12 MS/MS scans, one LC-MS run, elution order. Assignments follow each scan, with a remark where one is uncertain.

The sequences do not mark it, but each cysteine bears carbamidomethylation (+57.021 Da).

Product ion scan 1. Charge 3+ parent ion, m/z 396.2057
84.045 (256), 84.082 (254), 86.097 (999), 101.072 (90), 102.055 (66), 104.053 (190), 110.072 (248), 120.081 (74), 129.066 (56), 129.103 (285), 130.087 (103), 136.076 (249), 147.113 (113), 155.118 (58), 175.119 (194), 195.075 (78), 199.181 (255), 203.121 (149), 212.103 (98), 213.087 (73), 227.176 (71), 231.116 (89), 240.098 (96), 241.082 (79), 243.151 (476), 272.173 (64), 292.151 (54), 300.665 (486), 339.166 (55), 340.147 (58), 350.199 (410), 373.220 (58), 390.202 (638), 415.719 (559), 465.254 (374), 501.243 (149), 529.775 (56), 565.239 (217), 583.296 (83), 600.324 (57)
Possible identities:
#1 QEVMVN(deam)GRPR - 90%
Protein's organism: Photorhabdus laumondii; Neutral mass: 1185.595 Da; Residues whose order the peaks leave open: G7-R8
Peaks accounted for:
imm E-H2O 84.045
a(1) 101.072
imm E 102.055
imm M 104.053
y(1) 175.119
internal-VM-CO 203.121
internal-VM 231.116
b(2)-H2O 240.098
b(2)-NH3 241.082
y(4)++ 243.151
y(2) 272.173
y(5)-NH3++ 292.151
y(5)++ 300.665
b(3)-H2O 339.166
b(3)-NH3 340.147
y(6)++ 350.199
precursor-H2O+++ 390.202
y(7)++ 415.719
y(8)++ 465.254
y(9)++ 529.775
y(5)-NH3 583.296
y(5) 600.324

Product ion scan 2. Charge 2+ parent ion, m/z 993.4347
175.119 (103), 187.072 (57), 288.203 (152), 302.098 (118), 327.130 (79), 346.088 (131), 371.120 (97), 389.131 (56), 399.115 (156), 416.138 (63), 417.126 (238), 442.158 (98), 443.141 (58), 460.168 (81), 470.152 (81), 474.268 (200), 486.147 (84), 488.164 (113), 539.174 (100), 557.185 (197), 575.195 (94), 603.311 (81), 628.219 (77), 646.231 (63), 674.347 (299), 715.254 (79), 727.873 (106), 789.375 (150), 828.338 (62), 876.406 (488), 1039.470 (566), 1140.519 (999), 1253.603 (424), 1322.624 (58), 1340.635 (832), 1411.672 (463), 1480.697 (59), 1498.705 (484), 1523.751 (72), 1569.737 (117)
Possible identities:
#1 AN(deam)DDASASLTYSDAEGELR - 98%
Protein's organism: Photorhabdus laumondii; Neutral mass: 1984.855 Da; Residues whose order the peaks leave open: A1-N2, G16-E17
Peaks accounted for:
y(1) 175.119
b(2) 187.072
y(2) 288.203
b(3) 302.098
internal-N(deam)DD 346.088
a(4) 389.131
b(4)-H2O 399.115
b(4) 417.126
a(5) 460.168
b(5)-H2O 470.152
y(4) 474.268
b(5) 488.164
b(6)-H2O 557.185
b(6) 575.195
y(5) 603.311
b(7)-H2O 628.219
b(7) 646.231
y(6) 674.347
b(8)-H2O 715.254
y(7) 789.375
b(9)-H2O 828.338
y(8) 876.406
y(9) 1039.470
y(10) 1140.519
y(11) 1253.603
y(12)-H2O 1322.624
y(12) 1340.635
y(13) 1411.672
y(14)-H2O 1480.697
y(14) 1498.705
y(15) 1569.737

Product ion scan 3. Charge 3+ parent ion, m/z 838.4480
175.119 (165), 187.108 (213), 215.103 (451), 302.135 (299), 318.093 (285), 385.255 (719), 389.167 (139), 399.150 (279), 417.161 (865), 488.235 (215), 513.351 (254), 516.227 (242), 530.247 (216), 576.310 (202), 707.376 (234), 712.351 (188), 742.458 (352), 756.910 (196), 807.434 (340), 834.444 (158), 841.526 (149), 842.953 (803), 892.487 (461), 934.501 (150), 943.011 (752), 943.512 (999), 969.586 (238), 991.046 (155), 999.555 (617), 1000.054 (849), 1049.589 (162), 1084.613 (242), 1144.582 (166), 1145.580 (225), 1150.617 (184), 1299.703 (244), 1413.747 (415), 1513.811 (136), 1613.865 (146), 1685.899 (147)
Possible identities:
#1 VN(deam)SDVLTVATVNSQDQVTQKPLR - 95%
Protein's organism: Photorhabdus laumondii; Neutral mass: 2512.322 Da; Residues whose order the peaks leave open: V1-N2, S13-Q14, T18-Q19, P21-L22
Peaks accounted for:
y(1) 175.119
a(2) 187.108
b(2) 215.103
b(3) 302.135
internal-N(deam)SD 318.093
y(3) 385.255
a(4) 389.167
b(4)-H2O 399.150
b(4) 417.161
a(5) 488.235
y(4) 513.351
b(5) 516.227
y(12)++ 707.376
b(7)-H2O 712.351
y(6) 742.458
y(13)++ 756.910
y(14)++ 807.434
y(15)-NH3++ 834.444
y(7) 841.526
y(15)++ 842.953
y(16)++ 892.487
y(17)-NH3++ 934.501
y(17)++ 943.011
y(17)++ iso1 943.512
y(8) 969.586
y(18)-NH3++ 991.046
y(18)++ 999.555
y(18)++ iso1 1000.054
y(9) 1084.613
y(11) 1299.703
y(12) 1413.747
y(14) 1613.865

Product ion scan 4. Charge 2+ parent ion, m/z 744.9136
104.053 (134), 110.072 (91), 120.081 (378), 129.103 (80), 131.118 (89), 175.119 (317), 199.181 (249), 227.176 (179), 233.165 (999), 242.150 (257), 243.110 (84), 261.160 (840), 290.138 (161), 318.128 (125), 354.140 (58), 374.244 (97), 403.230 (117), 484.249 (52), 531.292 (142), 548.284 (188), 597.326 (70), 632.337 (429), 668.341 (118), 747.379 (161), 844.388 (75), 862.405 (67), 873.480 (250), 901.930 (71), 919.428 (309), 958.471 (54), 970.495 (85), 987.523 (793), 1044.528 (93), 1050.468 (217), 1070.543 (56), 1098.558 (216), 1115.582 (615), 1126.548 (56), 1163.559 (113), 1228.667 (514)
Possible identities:
#1 FIIQNQLTQIDR - 99%
Protein's organism: Photorhabdus laumondii; Neutral mass: 1487.813 Da; Residues whose order the peaks leave open: F1-I2, Q6-L7, I10-D11
Peaks accounted for:
imm F 120.081
y(1) 175.119
internal-II-CO 199.181
internal-II 227.176
a(2) 233.165
internal-IQ 242.150
internal-QN 243.110
b(2) 261.160
b(3) 374.244
y(3) 403.230
internal-IQNQ 484.249
y(4) 531.292
y(5) 632.337
y(7) 873.480
y(8)-NH3 970.495
y(8) 987.523
y(9)-NH3 1098.558
y(9) 1115.582
y(10) 1228.667

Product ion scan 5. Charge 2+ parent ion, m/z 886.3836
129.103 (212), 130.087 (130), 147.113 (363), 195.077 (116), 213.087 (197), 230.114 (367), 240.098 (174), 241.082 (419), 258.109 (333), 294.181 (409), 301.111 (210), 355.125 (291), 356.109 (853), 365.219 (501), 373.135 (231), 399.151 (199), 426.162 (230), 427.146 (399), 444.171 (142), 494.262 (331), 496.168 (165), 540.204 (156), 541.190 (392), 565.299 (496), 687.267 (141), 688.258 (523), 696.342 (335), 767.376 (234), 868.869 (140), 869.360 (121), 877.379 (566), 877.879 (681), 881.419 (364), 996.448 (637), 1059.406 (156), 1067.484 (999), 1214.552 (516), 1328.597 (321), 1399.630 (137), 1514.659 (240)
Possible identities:
#1 QEDANFAN(deam)NAMAEAFK - 95%
Protein's organism: Photorhabdus laumondii; Neutral mass: 1770.753 Da; Residues whose order the peaks leave open: Q1-E2
Peaks accounted for:
y(1)-H2O 129.103
y(1)-NH3 130.087
y(1) 147.113
a(2) 230.114
b(2)-H2O 240.098
b(2)-NH3 241.082
b(2) 258.109
y(2) 294.181
internal-DAN 301.111
b(3)-H2O 355.125
b(3)-NH3 356.109
y(3) 365.219
b(3) 373.135
b(4)-H2O 426.162
b(4)-NH3 427.146
b(4) 444.171
y(4) 494.262
b(5)-H2O 540.204
b(5)-NH3 541.190
y(5) 565.299
b(6)-H2O 687.267
b(6)-NH3 688.258
y(6) 696.342
y(7) 767.376
precursor-H2O++ 877.379
precursor-NH3++ 877.879
y(8) 881.419
y(9) 996.448
b(10)-NH3 1059.406
y(10) 1067.484
y(11) 1214.552
y(12) 1328.597
y(13) 1399.630
y(14) 1514.659

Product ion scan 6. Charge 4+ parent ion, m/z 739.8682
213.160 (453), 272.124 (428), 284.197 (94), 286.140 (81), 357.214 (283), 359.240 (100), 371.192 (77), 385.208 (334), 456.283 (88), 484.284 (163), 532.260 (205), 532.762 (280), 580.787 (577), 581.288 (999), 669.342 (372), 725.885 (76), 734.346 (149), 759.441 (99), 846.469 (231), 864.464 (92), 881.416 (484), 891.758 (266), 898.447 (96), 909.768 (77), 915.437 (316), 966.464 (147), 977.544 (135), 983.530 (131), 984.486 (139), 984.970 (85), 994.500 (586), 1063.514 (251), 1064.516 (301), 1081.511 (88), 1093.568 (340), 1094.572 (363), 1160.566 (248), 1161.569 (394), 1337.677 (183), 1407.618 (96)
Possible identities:
#1 VIAPDLWGHGN(deam)SEELPEQHSTLADLAR - 85%
Protein's organism: Photorhabdus laumondii; Neutral mass: 2955.444 Da; Residues whose order the peaks leave open: V1-I2, P4-W7, G8-N11, S12-E14, P16-Q18, T21-D24, L25-R27
Peaks accounted for:
b(2) 213.160
b(3) 284.197
y(3) 359.240
internal-ADLA 371.192
b(11)++ 581.288
y(12)++ 669.342
y(13)++ 725.885
y(7) 759.441
y(8) 846.469
y(24)+++ 891.758
y(16)++ 898.447
y(25)+++ 915.437
y(9) 983.530
y(20)++ 1081.511
y(10)-H2O 1093.568
y(10)-H2O iso1 1094.572
b(11) 1161.569
y(12) 1337.677

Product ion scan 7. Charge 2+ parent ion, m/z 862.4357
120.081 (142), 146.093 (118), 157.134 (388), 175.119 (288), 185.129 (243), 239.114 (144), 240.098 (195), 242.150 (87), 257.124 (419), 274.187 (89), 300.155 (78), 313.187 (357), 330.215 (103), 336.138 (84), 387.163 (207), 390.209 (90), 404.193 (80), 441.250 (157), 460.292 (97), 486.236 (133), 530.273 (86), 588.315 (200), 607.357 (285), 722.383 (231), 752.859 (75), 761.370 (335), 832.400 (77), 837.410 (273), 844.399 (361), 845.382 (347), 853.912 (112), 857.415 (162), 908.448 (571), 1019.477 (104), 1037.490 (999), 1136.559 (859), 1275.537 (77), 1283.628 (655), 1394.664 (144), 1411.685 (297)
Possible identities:
#1 AIQQFVEAN(deam)DFSVVR - 99%
Protein's organism: Photorhabdus laumondii; Neutral mass: 1722.857 Da; Residues whose order the peaks leave open: A1-I2, S12-V13
Peaks accounted for:
imm F 120.081
a(2) 157.134
y(1) 175.119
b(2) 185.129
internal-IQ 242.150
internal-QQ 257.124
y(2) 274.187
internal-VEA 300.155
b(3) 313.187
internal-QQF 404.193
b(4) 441.250
y(4) 460.292
b(5) 588.315
y(5) 607.357
y(6) 722.383
y(13)-H2O++ 761.370
y(7) 837.410
y(8) 908.448
y(9)-H2O 1019.477
y(9) 1037.490
y(10) 1136.559
y(11) 1283.628
y(12)-NH3 1394.664
y(12) 1411.685

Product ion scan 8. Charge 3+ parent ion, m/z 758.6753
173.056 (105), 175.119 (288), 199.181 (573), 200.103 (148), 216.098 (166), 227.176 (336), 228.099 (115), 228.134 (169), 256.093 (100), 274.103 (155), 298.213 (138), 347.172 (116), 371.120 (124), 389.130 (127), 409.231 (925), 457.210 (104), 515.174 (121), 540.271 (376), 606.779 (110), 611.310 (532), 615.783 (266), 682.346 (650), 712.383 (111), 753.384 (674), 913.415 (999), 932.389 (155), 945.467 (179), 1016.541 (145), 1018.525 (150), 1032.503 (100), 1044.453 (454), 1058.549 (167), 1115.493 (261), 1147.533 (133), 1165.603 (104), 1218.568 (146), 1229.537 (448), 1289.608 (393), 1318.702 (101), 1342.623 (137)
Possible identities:
#1 N(deam)GTDGSLNTAINAMCAAAMPHR - 98%
Protein's organism: Photorhabdus laumondii; Neutral mass: 2273.004 Da; Residues whose order the peaks leave open: N1-G2, G5-A10, P20-H21
Peaks accounted for:
b(2) 173.056
y(1) 175.119
internal-NT 216.098
internal-LN 228.134
b(3)-H2O 256.093
b(3) 274.103
b(4)-H2O 371.120
b(4) 389.130
y(3) 409.231
y(8)++ 457.210
b(6)-H2O 515.174
y(4) 540.271
y(5) 611.310
y(6) 682.346
y(7) 753.384
y(8) 913.415
b(10) 932.389
y(9) 1044.453
y(10) 1115.493
y(11) 1229.537
y(12) 1342.623

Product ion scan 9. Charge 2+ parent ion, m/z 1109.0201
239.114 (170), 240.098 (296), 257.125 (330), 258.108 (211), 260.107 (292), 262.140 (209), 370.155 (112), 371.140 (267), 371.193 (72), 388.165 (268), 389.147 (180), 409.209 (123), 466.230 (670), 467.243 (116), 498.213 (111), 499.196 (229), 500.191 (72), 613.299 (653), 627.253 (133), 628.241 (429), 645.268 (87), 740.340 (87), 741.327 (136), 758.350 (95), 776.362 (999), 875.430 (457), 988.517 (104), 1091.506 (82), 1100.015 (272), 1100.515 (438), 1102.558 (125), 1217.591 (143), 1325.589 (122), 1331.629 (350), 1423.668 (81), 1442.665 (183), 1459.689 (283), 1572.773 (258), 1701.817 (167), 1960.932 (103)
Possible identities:
#1 QQMQELQNN(deam)NIVYFGFDK - 90%
Protein's organism: Photorhabdus laumondii; Neutral mass: 2216.026 Da; Residues whose order the peaks leave open: D17-K18
Peaks accounted for:
b(2)-H2O 239.114
b(2)-NH3 240.098
b(2) 257.125
internal-QE 258.108
internal-QM 260.107
y(2) 262.140
b(3)-H2O 370.155
b(3)-NH3 371.140
internal-QEL 371.193
b(3) 388.165
internal-MQE 389.147
y(3) 409.209
y(4) 466.230
b(4)-H2O 498.213
b(4)-NH3 499.196
b(4)-NH3 iso1 500.191
y(5) 613.299
b(5)-H2O 627.253
b(5)-NH3 628.241
b(5) 645.268
b(6)-H2O 740.340
b(6)-NH3 741.327
b(6) 758.350
y(6) 776.362
y(7) 875.430
y(8) 988.517
precursor-H2O++ 1100.015
precursor-NH3++ 1100.515
y(9) 1102.558
y(10) 1217.591
b(11)-NH3 1325.589
y(11) 1331.629
b(12)-H2O 1423.668
y(12)-NH3 1442.665
y(12) 1459.689
y(13) 1572.773
y(14) 1701.817

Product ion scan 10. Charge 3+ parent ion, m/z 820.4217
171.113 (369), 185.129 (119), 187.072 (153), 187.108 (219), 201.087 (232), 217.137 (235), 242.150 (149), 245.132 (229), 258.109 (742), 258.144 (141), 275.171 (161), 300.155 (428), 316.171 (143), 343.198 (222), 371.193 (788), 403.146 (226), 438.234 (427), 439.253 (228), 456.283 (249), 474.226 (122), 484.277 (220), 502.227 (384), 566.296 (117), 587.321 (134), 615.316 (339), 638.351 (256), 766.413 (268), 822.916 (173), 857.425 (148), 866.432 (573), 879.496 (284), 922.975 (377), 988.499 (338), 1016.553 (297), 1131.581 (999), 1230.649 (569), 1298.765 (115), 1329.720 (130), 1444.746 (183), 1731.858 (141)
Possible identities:
#1 IGEALMISAEDVVN(deam)HIQSIYQK - 99%
Protein's organism: Photorhabdus laumondii; Neutral mass: 2458.243 Da; Residues whose order the peaks leave open: I1-G2, A9-E10, S18-I19, Q21-K22
Peaks accounted for:
b(2) 171.113
internal-AL 185.129
internal-GE 187.072
internal-EA 201.087
internal-LM-CO 217.137
internal-IQ 242.150
internal-LM 245.132
internal-GEA 258.109
y(2)-NH3 258.144
y(2) 275.171
b(3) 300.155
internal-ALM 316.171
a(4) 343.198
b(4) 371.193
internal-SAED 403.146
y(3) 438.234
a(5) 456.283
b(5) 484.277
y(9)++ 566.296
a(6) 587.321
b(6) 615.316
y(5) 638.351
y(6) 766.413
y(14)++ 822.916
y(15)-H2O++ 857.425
y(15)++ 866.432
y(7) 879.496
y(16)++ 922.975
y(17)++ 988.499
y(8) 1016.553
y(9) 1131.581
y(10) 1230.649
y(11) 1329.720
y(12) 1444.746
y(15) 1731.858

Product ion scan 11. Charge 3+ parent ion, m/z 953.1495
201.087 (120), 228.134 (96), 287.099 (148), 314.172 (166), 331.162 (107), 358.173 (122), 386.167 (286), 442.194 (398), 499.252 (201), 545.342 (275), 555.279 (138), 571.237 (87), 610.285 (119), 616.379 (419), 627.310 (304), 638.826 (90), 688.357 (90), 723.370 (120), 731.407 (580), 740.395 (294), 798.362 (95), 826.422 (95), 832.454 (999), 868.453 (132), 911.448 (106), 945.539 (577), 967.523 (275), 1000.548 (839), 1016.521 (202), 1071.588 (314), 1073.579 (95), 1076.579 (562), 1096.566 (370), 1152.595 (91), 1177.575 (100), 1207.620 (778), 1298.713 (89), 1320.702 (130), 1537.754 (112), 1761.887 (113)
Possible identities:
#1 N(deam)GNVIGAIQVEPTDQIMMITDAGTLVR - 75%
#2 NGN(deam)VIGAIQVEPTDQIMMITDAGTLVR - 20%
The site of the modification is ambiguous.
Protein's organism: Photorhabdus laumondii; Neutral mass: 2856.427 Da
Peaks accounted for (top candidate):
internal-QV 228.134
b(3) 287.099
a(4) 358.173
b(4) 386.167
internal-PTDQ 442.194
b(5) 499.252
y(5) 545.342
internal-PTDQI 555.279
b(7)-NH3 610.285
y(6) 616.379
b(7) 627.310
b(8)-NH3 723.370
y(7) 731.407
b(8) 740.395
y(8) 832.454
b(9) 868.453
y(9) 945.539
b(10) 967.523
y(10) 1076.579
b(11) 1096.566
y(11) 1207.620
y(12) 1320.702
b(15) 1537.754
y(16) 1761.887

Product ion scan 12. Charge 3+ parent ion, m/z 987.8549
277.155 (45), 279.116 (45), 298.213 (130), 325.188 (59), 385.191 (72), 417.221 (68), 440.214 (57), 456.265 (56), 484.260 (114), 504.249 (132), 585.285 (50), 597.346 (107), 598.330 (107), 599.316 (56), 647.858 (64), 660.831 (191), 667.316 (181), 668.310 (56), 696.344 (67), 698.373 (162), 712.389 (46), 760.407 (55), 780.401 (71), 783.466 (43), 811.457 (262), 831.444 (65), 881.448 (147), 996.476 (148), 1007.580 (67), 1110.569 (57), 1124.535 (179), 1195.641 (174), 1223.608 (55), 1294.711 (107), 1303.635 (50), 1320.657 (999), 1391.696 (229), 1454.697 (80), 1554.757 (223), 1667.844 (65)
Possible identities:
#1 IALIDEGVPVMGVIYAPVQDTLYSGQGR - 99%
Protein's organism: Photorhabdus laumondii; Neutral mass: 2960.543 Da; Residues whose order the peaks leave open: I1-L3, I4-G7, P9-V10, M11-G12, G25-R28
Peaks accounted for:
internal-IY 277.155
b(3) 298.213
internal-PVQ 325.188
internal-PVMG 385.191
y(4) 417.221
internal-PVQD 440.214
internal-PVMGV 484.260
y(5) 504.249
internal-PVMGVI 597.346
y(12)++ 660.831
y(6) 667.316
y(6) iso1 668.310
y(13)++ 696.344
b(7) 712.389
y(7) 780.401
a(8) 783.466
b(8) 811.457
y(8) 881.448
y(9) 996.476
b(10) 1007.580
y(10) 1124.535
b(12) 1195.641
y(11) 1223.608
b(13) 1294.711
y(12)-NH3 1303.635
y(12) 1320.657
y(13) 1391.696
y(14) 1554.757
y(15) 1667.844

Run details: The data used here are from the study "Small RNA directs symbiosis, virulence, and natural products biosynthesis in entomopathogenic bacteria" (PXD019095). This one is from Photorhabdus laumondii. Digest: trypsin. Tandem mass spectra were obtained on Q Exactive.